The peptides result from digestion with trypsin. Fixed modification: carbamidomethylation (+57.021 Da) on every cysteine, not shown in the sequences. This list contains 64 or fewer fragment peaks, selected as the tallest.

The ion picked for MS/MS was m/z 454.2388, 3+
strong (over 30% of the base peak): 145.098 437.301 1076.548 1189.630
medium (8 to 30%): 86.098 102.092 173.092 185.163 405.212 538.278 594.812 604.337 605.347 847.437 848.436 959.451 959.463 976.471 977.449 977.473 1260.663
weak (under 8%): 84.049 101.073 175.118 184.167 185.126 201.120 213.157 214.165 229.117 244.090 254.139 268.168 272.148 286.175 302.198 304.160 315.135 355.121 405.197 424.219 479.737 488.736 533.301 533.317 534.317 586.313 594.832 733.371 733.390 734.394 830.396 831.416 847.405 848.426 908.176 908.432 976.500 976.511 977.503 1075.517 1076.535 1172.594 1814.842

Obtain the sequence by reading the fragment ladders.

Precursor neutral mass is 1359.695 Da (m/z 454.2388, charge state 3+).

y ions read from the C-terminal end; the starting point is water plus a proton (19.018):
y1 175.118: +156.100 = R
y2 304.160: +129.042 = E
y3 405.212: +101.052 = T
y4 533.301: +128.089 = K
y5 604.337: +71.036 = A
y6 733.390: +129.053 = E
y7 847.437: +114.047 = N
y8 976.471: +129.034 = E
From the last y ion to the intact peptide (MH+): 384.23 = an unresolved gap

For the b series, read from the N-terminus and start from a proton (1.007):
b2 173.092: +172.085 = a gap consistent with A + T
b3 286.175: +113.083 = L/I

b 286.175 plus y 976.471 differs from the neutral mass plus two protons by 99.06 = V

That gives [172.085 Da]LVENEAKTER; these steps do not settle the rest. Each L may be isoleucine.

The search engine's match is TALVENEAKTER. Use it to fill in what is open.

TA weighs 172.085, for the gap of 172.085.
The whole peptide comes to 1359.699 Da, against 1359.695 measured.

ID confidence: very strong, 99%
Assigned peaks: 86.098 -> imm(L/I), 145.098 -> a2, 173.092 -> b2, 175.118 -> y1, 268.168 -> b3-H2O, 286.175 -> b3, 304.160 -> y2, 405.212 -> y3, 424.219 -> y7++, 479.737 -> y8-H2O++, 488.736 -> y8++, 533.301 -> y4, 538.278 -> y9++, 586.313 -> y5-H2O, 594.812 -> y10++, 604.337 -> y5, 733.390 -> y6, 830.396 -> y7-NH3, 847.437 -> y7, 848.426 -> y7 isotope, 959.451 -> y8-NH3, 976.471 -> y8, 1075.517 -> y9, 1076.535 -> y9 isotope